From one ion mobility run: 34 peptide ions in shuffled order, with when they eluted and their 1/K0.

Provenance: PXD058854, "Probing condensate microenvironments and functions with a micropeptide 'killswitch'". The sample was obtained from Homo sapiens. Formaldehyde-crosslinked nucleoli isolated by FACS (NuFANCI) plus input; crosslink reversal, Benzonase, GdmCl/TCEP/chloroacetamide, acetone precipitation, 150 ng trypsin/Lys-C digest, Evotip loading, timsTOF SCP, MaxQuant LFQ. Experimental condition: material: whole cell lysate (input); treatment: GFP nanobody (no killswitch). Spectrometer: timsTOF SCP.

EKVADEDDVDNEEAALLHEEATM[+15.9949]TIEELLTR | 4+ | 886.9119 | 60.9 min | 0.931
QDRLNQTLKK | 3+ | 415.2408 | 11.8 min | 0.702
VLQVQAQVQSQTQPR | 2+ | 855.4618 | 24.4 min | 1.092
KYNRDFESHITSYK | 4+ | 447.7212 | 18.2 min | 0.782
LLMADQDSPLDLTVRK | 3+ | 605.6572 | 40.7 min | 0.896
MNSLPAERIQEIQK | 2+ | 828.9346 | 27.6 min | 1.091
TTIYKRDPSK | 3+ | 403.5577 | 11.1 min | 0.735
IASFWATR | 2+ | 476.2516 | 34.0 min | 0.804
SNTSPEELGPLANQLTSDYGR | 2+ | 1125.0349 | 42.7 min | 1.227
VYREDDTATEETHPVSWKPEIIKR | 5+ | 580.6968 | 27.2 min | 0.882
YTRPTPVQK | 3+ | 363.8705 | 11.7 min | 0.726
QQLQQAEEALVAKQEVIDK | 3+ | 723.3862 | 35.4 min | 1.005
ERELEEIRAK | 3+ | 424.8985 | 14.6 min | 0.713
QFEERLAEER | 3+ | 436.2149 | 18.7 min | 0.739
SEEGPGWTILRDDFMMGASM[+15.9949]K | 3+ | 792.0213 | 50.0 min | 0.934
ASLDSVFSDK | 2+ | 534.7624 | 32.3 min | 0.851
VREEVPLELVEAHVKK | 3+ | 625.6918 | 33.8 min | 0.933
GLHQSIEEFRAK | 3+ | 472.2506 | 20.4 min | 0.782
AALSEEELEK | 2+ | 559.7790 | 21.0 min | 0.871
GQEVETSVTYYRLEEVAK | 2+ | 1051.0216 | 35.0 min | 1.282
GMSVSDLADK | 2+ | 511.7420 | 24.8 min | 0.826
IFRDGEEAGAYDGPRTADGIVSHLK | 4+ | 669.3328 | 32.7 min | 0.955
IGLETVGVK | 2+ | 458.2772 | 29.6 min | 0.796
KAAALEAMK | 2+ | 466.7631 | 14.5 min | 0.812
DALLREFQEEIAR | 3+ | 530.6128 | 45.4 min | 0.791
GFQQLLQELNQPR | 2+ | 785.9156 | 53.5 min | 1.041
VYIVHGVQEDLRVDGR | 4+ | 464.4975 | 30.4 min | 0.803
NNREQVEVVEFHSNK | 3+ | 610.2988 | 20.1 min | 0.892
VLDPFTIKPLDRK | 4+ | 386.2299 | 38.1 min | 0.721
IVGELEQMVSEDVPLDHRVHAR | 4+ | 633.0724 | 41.5 min | 0.878
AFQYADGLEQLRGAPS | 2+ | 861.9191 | 38.9 min | 1.080
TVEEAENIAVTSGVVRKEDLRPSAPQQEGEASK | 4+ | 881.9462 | 30.8 min | 1.029
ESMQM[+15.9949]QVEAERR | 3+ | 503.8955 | 18.2 min | 0.784
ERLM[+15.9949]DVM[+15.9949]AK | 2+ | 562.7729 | 25.4 min | 0.882